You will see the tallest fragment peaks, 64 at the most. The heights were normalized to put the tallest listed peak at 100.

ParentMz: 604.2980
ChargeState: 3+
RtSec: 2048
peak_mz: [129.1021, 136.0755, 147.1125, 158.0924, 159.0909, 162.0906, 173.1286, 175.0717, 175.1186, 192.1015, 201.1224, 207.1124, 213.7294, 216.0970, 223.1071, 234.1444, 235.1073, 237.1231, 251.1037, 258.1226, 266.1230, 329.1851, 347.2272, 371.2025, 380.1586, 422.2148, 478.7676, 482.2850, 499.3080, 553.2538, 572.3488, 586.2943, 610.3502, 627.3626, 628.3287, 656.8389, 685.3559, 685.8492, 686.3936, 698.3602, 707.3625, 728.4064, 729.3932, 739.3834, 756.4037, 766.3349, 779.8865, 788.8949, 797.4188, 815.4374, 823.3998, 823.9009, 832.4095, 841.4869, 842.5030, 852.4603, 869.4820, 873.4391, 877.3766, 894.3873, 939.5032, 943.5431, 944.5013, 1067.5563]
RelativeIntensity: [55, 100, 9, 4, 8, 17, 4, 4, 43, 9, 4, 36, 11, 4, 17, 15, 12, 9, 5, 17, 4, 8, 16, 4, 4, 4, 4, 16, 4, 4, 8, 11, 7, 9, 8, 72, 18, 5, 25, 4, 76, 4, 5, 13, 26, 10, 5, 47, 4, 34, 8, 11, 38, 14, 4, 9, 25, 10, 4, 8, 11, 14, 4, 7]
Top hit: FSYTGGNQSIEQPARR
Chance of being right: 99%
Other possibilities: none found
PTMs: none; Chemical formula: C77H119N25O26; Calculated monoisotopic mass: 1809.8758 Da; Precursor error: -2.0 ppm; Matched intensity: 59%; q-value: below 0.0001; Protein match: Uncharacterized protein (DPMN_075698, A0A9D3YKZ8); Residues: 192-207; Precursor neutral mass: 1809.872 Da; Order taken from the database: G6-Q8, S9-I10, P13-R15
Labelled peaks: 175.1186 [y1], 499.3080 [y4], 627.3626 [y5], 756.4037 [y6], 478.7676 [y8 2+], 628.3287 [y11 2+], 656.8389 [y12 2+], 707.3625 [y13 2+], 788.8949 [y14 2+], 832.4095 [y15 2+], 235.1073 [b2], 158.0924 [y1-NH3], 482.2850 [y4-NH3], 739.3834 [y6-NH3], 852.4603 [y7-NH3], 939.5032 [y8-NH3], 1067.5563 [y9-NH3], 698.3602 [y13-H2O 2+], 779.8865 [y14-H2O 2+], 823.3998 [y15-H2O 2+], 823.9009 [y15-NH3 2+], 380.1586 [b3-H2O], 207.1124 [a2], 173.1286 [internal SI-CO], 201.1224 [internal SI], 216.0970 [internal QS], 223.1071 [internal SY-CO], 251.1037 [internal SY], 136.0755 [imm Y]

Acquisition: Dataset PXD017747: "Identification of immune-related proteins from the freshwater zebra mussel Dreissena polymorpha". Species sampled: Dreissena polymorpha. Proteolytic enzyme: trypsin. Which instrument? Q Exactive HF.